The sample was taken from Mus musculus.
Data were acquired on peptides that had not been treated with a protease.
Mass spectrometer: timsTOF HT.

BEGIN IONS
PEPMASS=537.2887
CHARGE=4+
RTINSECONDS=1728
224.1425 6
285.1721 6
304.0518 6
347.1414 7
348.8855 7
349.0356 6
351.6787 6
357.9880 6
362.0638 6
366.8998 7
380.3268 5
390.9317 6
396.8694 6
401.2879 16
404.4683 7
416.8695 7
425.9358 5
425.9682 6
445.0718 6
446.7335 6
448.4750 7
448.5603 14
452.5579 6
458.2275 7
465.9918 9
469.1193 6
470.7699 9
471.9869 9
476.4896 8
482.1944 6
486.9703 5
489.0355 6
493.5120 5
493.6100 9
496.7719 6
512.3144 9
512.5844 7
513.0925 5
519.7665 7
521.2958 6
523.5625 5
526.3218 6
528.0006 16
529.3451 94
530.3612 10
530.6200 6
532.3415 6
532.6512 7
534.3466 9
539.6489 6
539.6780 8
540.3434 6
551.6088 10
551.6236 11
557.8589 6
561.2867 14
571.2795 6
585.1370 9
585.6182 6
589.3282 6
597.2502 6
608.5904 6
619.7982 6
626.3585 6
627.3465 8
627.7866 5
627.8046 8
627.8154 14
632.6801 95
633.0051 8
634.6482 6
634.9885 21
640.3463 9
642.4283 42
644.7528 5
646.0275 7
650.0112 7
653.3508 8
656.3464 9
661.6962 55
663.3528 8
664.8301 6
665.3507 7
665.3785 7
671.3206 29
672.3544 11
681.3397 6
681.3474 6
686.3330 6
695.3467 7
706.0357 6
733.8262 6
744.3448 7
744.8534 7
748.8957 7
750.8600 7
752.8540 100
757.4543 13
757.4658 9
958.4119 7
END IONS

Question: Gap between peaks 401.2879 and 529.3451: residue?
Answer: Difference 128.0572, in line with glutamine (Q) (residue mass 128.0586).

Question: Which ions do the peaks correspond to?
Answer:
ion	m/z
b13 2+	752.8540
y16 3+	632.6801
y4	529.3451
y17 3+	661.6962
y5	642.4283
y3	401.2879
y6	757.4543
b17 3+	672.3544
y4-NH3	512.3144
y11 2+	665.3785
TDIQ internal	458.2275
b12 2+	695.3467
b13-NH3 2+	744.3448
b13-NH3 2+ 13C	744.8534
b16 3+	634.6482
b12-H2O 2+	686.3330
b6 2+	351.6787

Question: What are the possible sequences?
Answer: YSPRTPDRVSETDIQRLL, 0.99

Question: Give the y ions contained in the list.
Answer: y3, y4, y5, y6, y11, y16 and y17.